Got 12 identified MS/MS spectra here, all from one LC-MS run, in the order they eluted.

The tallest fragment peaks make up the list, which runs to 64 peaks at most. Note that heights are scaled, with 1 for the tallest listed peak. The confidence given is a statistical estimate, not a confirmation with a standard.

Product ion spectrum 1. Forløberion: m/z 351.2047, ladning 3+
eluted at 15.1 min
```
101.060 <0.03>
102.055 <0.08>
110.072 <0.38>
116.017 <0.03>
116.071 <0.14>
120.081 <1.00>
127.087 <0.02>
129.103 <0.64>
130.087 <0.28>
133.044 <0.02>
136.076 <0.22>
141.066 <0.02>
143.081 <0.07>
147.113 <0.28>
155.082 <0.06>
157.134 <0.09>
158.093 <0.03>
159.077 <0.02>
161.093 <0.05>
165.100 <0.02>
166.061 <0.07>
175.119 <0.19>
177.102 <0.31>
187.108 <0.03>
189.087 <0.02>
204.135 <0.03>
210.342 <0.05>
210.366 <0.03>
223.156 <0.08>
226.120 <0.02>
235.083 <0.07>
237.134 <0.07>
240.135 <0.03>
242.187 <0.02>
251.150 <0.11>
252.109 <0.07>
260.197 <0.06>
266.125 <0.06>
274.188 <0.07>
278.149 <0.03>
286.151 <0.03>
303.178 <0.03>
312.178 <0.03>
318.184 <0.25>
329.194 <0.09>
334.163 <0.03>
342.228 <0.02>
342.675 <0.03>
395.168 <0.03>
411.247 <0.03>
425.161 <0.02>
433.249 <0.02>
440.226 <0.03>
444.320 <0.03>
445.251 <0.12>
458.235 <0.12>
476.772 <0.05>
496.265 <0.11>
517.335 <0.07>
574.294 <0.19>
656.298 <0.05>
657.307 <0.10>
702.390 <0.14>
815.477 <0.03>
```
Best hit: VHLKEGNVR
Conf.: 0.99
Fragment assignments:
102.055	imm E
110.072	imm H
158.093	y1-NH3
175.119	y1
237.134	b2
274.188	y2
318.184	y8^3
445.251	y4
476.772	y8^2
574.294	y5
702.390	y6
815.477	y7

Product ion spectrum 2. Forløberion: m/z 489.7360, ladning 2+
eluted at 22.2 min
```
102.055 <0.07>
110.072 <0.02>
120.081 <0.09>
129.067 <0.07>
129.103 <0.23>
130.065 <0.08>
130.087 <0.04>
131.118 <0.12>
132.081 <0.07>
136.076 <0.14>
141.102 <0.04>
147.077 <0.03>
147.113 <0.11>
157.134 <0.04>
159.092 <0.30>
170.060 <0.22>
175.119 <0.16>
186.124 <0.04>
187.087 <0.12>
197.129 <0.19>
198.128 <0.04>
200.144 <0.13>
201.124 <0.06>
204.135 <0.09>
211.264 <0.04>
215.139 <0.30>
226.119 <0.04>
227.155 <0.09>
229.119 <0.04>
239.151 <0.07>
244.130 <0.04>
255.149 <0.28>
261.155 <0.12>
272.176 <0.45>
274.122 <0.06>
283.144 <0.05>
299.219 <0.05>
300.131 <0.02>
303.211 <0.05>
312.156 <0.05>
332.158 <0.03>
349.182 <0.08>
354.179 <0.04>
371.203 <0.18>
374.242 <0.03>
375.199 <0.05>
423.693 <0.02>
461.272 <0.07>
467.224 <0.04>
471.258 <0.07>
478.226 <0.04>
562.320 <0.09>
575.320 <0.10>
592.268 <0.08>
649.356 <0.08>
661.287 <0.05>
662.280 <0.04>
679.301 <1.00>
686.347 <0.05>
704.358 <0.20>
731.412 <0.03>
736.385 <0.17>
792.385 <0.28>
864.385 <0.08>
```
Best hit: WISNESSR
Conf.: 0.99
Fragment assignments:
102.055	imm E
159.092	imm W
175.119	y1
272.176	a2
332.158	y3-NH3
349.182	y3
478.226	y4
592.268	y5
661.287	y6-H2O
662.280	y6-NH3
679.301	y6
792.385	y7
Probable second peptide in the scan: EISSTSLNK [z=2] - y1 147.113, y2 261.155, y3 374.242, y4 461.272, y5 562.320, y6 649.356, y7 736.385

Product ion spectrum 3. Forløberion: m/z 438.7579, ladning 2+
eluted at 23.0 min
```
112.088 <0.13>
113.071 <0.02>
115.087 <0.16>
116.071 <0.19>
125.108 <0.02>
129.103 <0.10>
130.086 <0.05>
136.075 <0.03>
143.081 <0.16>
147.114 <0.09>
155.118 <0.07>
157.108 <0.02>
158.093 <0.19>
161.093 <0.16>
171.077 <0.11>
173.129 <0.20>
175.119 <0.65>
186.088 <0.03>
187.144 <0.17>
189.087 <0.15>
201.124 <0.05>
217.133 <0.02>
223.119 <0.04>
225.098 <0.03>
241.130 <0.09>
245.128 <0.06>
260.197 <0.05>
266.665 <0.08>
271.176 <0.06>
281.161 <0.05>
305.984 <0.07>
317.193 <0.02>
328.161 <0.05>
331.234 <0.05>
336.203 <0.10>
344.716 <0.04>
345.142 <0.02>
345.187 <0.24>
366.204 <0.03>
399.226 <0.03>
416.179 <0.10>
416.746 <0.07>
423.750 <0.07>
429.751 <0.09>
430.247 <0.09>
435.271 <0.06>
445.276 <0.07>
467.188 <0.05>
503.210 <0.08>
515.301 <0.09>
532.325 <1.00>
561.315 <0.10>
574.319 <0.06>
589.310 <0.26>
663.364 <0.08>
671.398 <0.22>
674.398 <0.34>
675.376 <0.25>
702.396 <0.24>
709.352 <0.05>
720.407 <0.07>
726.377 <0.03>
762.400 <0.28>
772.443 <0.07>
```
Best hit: STRPFLR
Conf.: 0.99
Fragment assignments:
112.088	imm R-NH3
157.108	y1-H2O
158.093	y1-NH3
161.093	a2
171.077	b2-H2O
175.119	y1
189.087	b2
217.133	int PF-CO
245.128	int PF
266.665	y4^2
271.176	y2-NH3
317.193	a3
328.161	b3-NH3
336.203	y5-NH3^2
344.716	y5^2
345.187	b3
429.751	parent-H2O^2
430.247	parent-NH3^2
435.271	y3
515.301	y4-NH3
532.325	y4
561.315	a5
589.310	b5
671.398	y5-NH3
674.398	a6
702.396	b6
772.443	y6-NH3

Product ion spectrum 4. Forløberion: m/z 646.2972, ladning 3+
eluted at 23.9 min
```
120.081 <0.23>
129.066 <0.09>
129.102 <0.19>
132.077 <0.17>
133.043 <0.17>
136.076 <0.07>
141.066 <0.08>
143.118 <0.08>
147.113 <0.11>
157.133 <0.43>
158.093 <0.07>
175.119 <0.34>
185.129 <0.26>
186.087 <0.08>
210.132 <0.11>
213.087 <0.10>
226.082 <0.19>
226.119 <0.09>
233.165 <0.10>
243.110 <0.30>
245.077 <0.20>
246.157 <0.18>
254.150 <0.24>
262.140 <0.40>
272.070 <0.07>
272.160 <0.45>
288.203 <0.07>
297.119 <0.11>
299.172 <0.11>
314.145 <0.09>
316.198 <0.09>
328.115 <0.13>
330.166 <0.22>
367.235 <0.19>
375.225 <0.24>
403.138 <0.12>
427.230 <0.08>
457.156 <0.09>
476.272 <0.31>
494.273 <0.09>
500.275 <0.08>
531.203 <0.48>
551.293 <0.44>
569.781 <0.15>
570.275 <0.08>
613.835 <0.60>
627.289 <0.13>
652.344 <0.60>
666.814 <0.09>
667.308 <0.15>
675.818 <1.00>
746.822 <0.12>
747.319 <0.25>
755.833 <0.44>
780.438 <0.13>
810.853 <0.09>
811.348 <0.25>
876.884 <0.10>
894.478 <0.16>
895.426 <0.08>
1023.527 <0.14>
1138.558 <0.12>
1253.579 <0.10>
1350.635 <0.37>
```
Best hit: LANQC[Carbamidomethyl]PDDENKTGGYVR
Conf.: 0.99
Fragment assignments:
133.043	imm C(cam)
136.076	imm Y
157.133	a2
158.093	y1-NH3
175.119	y1
185.129	b2
186.087	int AN
213.087	int PD
243.110	int NQ
245.077	int DE
299.172	b3
314.145	int ANQ
328.115	int PDD
403.138	int NQC[Carbamidomethyl]
427.230	b4
457.156	int PDDE
494.273	y4
551.293	y5
569.781	y10^2
627.289	y11^2
652.344	y6
666.814	y12-H2O^2
667.308	y12-NH3^2
675.818	y12^2
746.822	y13-H2O^2
747.319	y13-NH3^2
755.833	y13^2
780.438	y7
810.853	y14-H2O^2
811.348	y14-NH3^2
876.884	y15^2
894.478	y8
1023.527	y9
1138.558	y10
1253.579	y11
1350.635	y12

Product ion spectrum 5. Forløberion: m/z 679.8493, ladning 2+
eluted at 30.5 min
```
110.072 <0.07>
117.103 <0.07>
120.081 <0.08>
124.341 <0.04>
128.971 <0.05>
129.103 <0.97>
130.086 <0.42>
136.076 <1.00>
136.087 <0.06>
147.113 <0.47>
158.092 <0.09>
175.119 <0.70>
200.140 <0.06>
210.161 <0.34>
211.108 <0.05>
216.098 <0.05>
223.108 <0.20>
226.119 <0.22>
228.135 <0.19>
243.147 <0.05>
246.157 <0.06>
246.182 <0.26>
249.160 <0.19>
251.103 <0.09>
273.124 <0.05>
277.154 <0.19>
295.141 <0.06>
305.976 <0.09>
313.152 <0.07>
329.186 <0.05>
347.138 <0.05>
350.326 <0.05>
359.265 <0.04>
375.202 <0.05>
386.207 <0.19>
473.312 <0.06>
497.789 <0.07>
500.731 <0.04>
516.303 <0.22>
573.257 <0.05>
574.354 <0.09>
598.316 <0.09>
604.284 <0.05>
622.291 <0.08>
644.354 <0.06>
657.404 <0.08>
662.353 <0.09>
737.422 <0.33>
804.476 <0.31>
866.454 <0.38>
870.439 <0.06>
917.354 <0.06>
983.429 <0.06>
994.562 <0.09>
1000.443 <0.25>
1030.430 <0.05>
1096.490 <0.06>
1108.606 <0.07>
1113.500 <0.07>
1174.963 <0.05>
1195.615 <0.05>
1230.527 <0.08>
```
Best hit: YSNKEYTNLVK
Conf.: 0.99
Fragment assignments:
129.103	y1-H2O
130.086	y1-NH3
136.076	imm Y
147.113	y1
200.140	int NL-CO
216.098	int TN
223.108	a2
228.135	int NL
243.147	int NK
246.182	y2
251.103	b2
347.138	b3-H2O
359.265	y3
473.312	y4
497.789	y8^2
500.731	b8^2
574.354	y5
598.316	y10^2
604.284	b5-H2O
622.291	b5
737.422	y6
866.454	y7
983.429	b8-NH3
994.562	y8
1000.443	b8
1096.490	b9-NH3
1108.606	y9
1113.500	b9
1195.615	y10

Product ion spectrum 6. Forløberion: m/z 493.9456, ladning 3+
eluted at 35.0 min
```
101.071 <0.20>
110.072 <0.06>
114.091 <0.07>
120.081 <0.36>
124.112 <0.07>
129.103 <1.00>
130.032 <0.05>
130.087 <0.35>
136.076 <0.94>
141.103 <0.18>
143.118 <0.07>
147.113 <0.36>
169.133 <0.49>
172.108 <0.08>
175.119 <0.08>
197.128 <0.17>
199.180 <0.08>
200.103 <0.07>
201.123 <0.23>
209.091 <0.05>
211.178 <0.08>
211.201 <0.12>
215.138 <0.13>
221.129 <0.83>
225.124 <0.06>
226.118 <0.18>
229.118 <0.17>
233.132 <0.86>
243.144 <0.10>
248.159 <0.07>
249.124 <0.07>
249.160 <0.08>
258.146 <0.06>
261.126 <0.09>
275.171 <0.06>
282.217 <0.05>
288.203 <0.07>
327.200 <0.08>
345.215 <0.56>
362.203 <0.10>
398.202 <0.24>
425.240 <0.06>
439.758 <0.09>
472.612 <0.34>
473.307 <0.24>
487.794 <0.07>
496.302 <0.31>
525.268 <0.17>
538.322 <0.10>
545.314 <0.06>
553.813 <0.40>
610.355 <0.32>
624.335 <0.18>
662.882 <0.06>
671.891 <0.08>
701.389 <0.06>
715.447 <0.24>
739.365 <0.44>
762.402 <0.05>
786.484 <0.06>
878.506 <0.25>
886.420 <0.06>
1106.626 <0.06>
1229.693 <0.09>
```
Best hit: M[Oxidation]IIDLYNKKPTK
Conf.: 0.99
Fragment assignments:
129.103	y1-H2O
130.087	y1-NH3
136.076	imm Y
147.113	y1
197.128	b2-CH4SO
201.123	int ID-CO
229.118	int ID
233.132	a2
243.144	int NK
248.159	y2
261.126	b2
327.200	y3-H2O
345.215	y3
425.240	b4-CH4SO
439.758	y7^2
472.612	parent-CH4SO^3
473.307	y4
487.794	y8-NH3^2
496.302	y8^2
538.322	b5-CH4SO
553.813	y9^2
610.355	y10^2
701.389	b6-CH4SO
715.447	y6
878.506	y7
1106.626	y9
Probable second peptide in the scan: TFDVYSQK [z=2] - b2 249.124, y2 275.171, y3 362.203, y4 525.268, y5 624.335, y6 739.365

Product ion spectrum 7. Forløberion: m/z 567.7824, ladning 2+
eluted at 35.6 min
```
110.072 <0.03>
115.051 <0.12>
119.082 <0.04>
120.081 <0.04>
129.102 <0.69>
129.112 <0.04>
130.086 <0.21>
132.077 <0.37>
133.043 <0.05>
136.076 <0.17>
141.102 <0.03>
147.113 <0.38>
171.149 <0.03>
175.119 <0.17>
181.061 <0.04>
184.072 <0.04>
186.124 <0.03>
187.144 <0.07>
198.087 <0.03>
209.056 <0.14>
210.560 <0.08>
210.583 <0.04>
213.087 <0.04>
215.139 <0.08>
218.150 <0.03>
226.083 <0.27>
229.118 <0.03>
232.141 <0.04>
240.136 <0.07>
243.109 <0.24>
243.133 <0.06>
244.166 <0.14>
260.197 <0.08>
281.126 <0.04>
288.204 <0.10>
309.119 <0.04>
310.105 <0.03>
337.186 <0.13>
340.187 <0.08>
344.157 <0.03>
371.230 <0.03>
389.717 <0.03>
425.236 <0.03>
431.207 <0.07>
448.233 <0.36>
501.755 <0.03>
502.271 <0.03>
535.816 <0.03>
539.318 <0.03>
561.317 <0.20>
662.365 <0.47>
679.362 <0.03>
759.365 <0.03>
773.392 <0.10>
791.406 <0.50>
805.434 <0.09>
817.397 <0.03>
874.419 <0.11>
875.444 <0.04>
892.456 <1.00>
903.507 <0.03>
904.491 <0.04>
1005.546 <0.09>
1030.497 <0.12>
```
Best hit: NQTETIC[Carbamidomethyl]LR
Conf.: 0.99
Fragment assignments:
129.112	imm R
133.043	imm C(cam)
175.119	y1
187.144	int TI-CO
215.139	int TI
226.083	b2-NH3
243.109	b2
288.204	y2
344.157	b3
431.207	y3-NH3
448.233	y3
501.755	y8-H2O^2
561.317	y4
662.365	y5
773.392	y6-H2O
791.406	y6
892.456	y7

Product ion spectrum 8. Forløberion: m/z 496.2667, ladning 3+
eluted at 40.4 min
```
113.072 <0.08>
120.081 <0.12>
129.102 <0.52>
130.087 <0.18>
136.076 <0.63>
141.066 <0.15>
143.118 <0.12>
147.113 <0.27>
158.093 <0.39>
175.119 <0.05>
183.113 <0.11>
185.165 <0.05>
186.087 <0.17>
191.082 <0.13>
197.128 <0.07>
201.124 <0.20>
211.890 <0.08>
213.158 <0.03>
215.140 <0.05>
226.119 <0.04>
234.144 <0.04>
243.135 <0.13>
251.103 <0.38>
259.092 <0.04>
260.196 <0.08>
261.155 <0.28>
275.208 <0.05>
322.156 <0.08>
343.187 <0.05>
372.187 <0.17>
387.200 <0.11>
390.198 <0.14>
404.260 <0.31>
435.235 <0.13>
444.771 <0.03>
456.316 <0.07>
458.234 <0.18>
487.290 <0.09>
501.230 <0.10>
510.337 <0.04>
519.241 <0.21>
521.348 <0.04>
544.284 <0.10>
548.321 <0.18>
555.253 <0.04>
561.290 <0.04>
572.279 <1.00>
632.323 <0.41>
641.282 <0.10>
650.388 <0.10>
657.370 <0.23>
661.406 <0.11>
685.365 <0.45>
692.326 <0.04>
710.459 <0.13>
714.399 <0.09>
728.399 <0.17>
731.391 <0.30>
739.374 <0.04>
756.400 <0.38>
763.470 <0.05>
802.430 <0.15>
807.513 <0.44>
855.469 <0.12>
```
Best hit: RTEANLAVLEENK
Conf.: 0.99
Fragment assignments:
129.102	y1-H2O
130.087	y1-NH3
147.113	y1
158.093	int AN-CO
185.165	int VL-CO
186.087	int AN
213.158	int VL
215.140	int LE-CO
243.135	int LE
259.092	int EE
261.155	y2
343.187	b6^2
372.187	y3-H2O
387.200	b3
390.198	y3
458.234	b4
501.230	y4-H2O
519.241	y4
544.284	a5
555.253	b5-NH3
572.279	b5
632.323	y5
657.370	a6
685.365	b6
731.391	y6
739.374	b7-NH3
756.400	b7
802.430	y7
855.469	b8

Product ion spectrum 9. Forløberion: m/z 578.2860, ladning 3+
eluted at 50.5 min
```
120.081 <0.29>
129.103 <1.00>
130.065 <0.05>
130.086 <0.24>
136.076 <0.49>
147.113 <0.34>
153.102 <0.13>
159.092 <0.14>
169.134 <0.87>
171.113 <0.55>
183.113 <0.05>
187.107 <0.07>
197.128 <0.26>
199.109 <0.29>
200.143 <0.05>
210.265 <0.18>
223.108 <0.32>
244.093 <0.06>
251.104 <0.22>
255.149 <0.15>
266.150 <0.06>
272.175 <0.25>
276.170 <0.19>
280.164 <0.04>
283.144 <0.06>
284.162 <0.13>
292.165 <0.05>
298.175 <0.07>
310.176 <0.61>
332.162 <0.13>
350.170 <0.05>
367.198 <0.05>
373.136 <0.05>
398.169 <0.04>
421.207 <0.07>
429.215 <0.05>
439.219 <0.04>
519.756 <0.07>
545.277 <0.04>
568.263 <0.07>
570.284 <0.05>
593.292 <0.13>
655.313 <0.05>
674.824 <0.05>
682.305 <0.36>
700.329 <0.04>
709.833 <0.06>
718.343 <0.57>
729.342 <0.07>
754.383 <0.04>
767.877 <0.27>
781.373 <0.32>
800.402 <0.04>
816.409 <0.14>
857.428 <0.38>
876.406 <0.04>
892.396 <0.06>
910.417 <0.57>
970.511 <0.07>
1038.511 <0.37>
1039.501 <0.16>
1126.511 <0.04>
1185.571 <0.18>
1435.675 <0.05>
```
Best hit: TPVSYFKEVNEEYK
Conf.: 0.99
Fragment assignments:
120.081	imm F
129.103	y1-H2O
130.086	y1-NH3
136.076	imm Y
147.113	y1
169.134	int PV-CO
171.113	a2
187.107	int VS
197.128	int PV
199.109	b2
223.108	int SY-CO
244.093	int NE
251.104	int SY
266.150	int PVS-H2O
276.170	int FK
280.164	b3-H2O
284.162	int PVS
292.165	y2-H2O
298.175	b3
310.176	y2
332.162	int VSY-H2O
350.170	int VSY
367.198	b4-H2O
373.136	int NEE
398.169	int SYF
421.207	y3-H2O
439.219	y3
519.756	y8^2
568.263	y4
593.292	y9^2
674.824	y10^2
682.305	y5
709.833	y11-NH3^2
718.343	y11^2
767.877	y12^2
781.373	y6
816.409	y13^2
892.396	y7-H2O
910.417	y7
1038.511	y8
1185.571	y9
1435.675	y11

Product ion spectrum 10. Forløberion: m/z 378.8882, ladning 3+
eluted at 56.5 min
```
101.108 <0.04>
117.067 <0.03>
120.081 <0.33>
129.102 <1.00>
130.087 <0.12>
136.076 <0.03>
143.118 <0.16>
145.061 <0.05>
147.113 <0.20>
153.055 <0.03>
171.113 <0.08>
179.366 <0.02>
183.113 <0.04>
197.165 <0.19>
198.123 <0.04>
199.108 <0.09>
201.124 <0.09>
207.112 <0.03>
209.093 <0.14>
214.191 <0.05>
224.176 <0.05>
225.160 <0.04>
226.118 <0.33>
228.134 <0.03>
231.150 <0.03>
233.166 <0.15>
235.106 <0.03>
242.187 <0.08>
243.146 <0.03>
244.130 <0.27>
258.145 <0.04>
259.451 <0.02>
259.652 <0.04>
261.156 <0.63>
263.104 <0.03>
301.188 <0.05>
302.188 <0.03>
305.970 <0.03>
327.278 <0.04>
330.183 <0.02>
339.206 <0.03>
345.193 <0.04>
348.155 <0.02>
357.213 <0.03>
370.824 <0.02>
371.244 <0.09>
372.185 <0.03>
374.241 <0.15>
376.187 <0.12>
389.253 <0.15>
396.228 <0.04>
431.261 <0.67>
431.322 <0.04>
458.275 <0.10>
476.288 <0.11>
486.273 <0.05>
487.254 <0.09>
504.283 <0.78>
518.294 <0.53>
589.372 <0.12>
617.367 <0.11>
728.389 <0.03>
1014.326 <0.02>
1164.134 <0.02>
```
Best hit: KIFDLSGLNK
Conf.: 0.99
Fragment assignments:
101.108	a1
117.067	int SG-CO
120.081	imm F
129.102	y1-H2O
130.087	y1-NH3
143.118	int GL-CO
145.061	int SG
147.113	y1
171.113	int GL
183.113	int LS-H2O
201.124	int LS
214.191	a2
224.176	b2-H2O
225.160	b2-NH3
228.134	int LN
235.106	int FD-CO
242.187	b2
243.146	y2-H2O
244.130	y2-NH3
258.145	int LSG
259.652	y5^2
261.156	y2
263.104	int FD
357.213	y3-NH3
371.244	b3-H2O
374.241	y3
376.187	int IFD
389.253	b3
431.261	y4
476.288	a4
486.273	b4-H2O
487.254	b4-NH3
504.283	b4
518.294	y5
589.372	a5
617.367	b5
728.389	y7-H2O

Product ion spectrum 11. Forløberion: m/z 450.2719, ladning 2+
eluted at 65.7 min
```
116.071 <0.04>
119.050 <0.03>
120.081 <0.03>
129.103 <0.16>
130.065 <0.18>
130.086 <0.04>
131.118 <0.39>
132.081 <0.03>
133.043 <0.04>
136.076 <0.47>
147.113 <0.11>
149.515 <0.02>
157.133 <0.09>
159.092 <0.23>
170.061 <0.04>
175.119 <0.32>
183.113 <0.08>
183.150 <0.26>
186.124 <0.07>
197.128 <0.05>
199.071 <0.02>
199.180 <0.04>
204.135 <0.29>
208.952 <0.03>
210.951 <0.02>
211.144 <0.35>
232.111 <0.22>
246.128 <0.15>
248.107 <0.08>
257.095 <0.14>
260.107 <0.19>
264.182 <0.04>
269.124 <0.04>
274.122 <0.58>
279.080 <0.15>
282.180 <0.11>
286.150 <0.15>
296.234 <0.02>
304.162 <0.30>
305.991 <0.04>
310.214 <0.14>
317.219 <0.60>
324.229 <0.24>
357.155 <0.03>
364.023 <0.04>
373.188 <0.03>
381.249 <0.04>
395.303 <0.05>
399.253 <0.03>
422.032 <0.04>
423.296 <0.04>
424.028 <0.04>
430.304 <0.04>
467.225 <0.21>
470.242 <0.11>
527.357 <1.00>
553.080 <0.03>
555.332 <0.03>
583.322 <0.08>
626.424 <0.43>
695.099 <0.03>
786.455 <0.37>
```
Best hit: IC[Carbamidomethyl]VPIIGK
Conf.: 0.99
Fragment assignments:
129.103	y1-H2O
130.086	y1-NH3
133.043	imm C(cam)
147.113	y1
183.150	int PI-CO
186.124	y2-H2O
197.128	int VP
204.135	y2
211.144	int PI
232.111	int C[Carbamidomethyl]V-CO
246.128	a2
260.107	int C[Carbamidomethyl]V
264.182	y5^2
274.122	b2
310.214	int VPI
317.219	y3
324.229	int PII
373.188	b3
381.249	int PIIG
423.296	int VPII
430.304	y4
470.242	b4
527.357	y5
555.332	a5
583.322	b5
626.424	y6
786.455	y7

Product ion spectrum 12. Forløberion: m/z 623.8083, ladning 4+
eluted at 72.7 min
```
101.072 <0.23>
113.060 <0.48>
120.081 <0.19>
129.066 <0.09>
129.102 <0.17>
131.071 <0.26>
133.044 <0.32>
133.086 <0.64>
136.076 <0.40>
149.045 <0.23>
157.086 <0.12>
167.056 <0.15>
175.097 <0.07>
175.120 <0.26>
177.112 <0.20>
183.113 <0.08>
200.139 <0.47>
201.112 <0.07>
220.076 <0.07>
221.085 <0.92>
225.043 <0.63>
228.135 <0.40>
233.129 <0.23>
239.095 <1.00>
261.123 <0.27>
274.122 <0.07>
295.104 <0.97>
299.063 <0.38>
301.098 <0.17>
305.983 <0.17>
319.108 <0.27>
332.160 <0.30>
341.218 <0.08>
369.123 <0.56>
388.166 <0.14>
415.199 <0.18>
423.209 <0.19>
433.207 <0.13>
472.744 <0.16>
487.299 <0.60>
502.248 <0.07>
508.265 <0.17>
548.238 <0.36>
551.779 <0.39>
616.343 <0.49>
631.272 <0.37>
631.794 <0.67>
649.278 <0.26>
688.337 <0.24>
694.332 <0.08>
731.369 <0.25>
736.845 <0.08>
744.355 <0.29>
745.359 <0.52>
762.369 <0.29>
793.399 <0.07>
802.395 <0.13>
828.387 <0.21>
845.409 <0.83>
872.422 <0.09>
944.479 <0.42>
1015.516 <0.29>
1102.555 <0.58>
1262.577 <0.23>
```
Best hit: GAPYATDTLINLC[Carbamidomethyl]SAVNDEPSKR
Conf.: 0.99
Fragment assignments:
101.072	a2
129.066	b2
133.044	imm C(cam)
136.076	imm Y
175.120	y1
301.098	int C[Carbamidomethyl]SA-H2O
319.108	int C[Carbamidomethyl]SA
332.160	int APY
341.218	int LIN
388.166	int NLC[Carbamidomethyl]
423.209	y7^2
433.207	int PYAT
472.744	y8^2
487.299	y4
508.265	y9^2
548.238	int PYATD
551.779	y10^2
616.343	y5
631.794	y11^2
688.337	y12^2
731.369	y6
736.845	y13-NH3^2
745.359	y13^2
828.387	y7-NH3
845.409	y7
872.422	b9-H2O
944.479	y8
1015.516	y9
1102.555	y10
1262.577	y11

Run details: The material is from Clostridioides difficile 630. Sample details: strain: 630; material: spores; extract: total spore proteins, urea 8 M. Digestion enzyme: trypsin. Note that the data were acquired on Q Exactive HF with HCD fragmentation.